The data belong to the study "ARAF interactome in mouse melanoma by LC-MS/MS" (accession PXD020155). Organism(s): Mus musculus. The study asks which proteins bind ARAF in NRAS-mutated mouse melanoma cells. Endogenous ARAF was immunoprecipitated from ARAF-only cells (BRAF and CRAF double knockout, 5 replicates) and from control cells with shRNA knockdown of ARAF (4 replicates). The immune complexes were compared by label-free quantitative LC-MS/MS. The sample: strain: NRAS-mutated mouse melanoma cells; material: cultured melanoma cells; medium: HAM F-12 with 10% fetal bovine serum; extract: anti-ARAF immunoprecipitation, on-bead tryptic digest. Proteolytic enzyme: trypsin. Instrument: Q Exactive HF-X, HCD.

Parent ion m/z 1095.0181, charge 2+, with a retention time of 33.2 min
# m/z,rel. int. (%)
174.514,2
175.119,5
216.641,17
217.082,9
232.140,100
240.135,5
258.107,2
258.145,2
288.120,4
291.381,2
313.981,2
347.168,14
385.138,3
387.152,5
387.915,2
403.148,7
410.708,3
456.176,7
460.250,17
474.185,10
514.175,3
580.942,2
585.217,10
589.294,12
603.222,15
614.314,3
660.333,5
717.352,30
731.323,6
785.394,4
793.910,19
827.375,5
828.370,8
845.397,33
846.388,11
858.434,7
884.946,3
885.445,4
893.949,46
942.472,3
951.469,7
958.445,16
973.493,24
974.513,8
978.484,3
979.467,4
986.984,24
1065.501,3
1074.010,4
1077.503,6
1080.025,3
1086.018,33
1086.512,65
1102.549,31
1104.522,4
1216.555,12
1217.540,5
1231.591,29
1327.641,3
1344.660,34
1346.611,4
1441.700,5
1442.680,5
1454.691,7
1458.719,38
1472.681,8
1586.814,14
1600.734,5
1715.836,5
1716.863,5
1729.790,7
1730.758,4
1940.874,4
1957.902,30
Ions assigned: y1 175.119; b2 217.082; y2 232.140; internal EK-H2O 240.135; internal ADA 258.107; internal EK 258.145; b3 288.120; y3 347.168; b4-H2O 385.138; internal EADA 387.152; b4 403.148; b5-H2O 456.176; y4 460.250; b5 474.185; b6-H2O 585.217; y5 589.294; b6 603.222; y6 660.333; y7 717.352; b7 731.323; y14-NH3^2 785.394; y14^2 793.910; y15^2 858.434; y16-H2O^2 884.946; y16-NH3^2 885.445; y16^2 893.949; y17-H2O^2 942.472; y17^2 951.469; b9 958.445; y9 973.493; y18-NH3^2 978.484; b18^2 979.467; y18^2 986.984; parent-H2O^2 1086.018; parent-NH3^2 1086.512; y10 1102.549; y11 1231.591; y12-NH3 1327.641; y12 1344.660; y13-NH3 1441.700; b13-H2O 1454.691; y13 1458.719; b13 1472.681; y14 1586.814; b15 1600.734; y15 1715.836; b16 1729.790; b18-NH3 1940.874; b18 1957.902
Putative peptide: SEADAEKNLEEKQGAEIDGR
Chance of being right: 99%
Other possibilities: -
Modified residues: none; Chemical formula: C88H145N27O38; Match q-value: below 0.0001; From protein: Nucleolin (Ncl, P09405); Position in protein: 440-459; Protein's organism: Mus musculus; Order not fixed by the main ion series: S1-E2, K12-Q13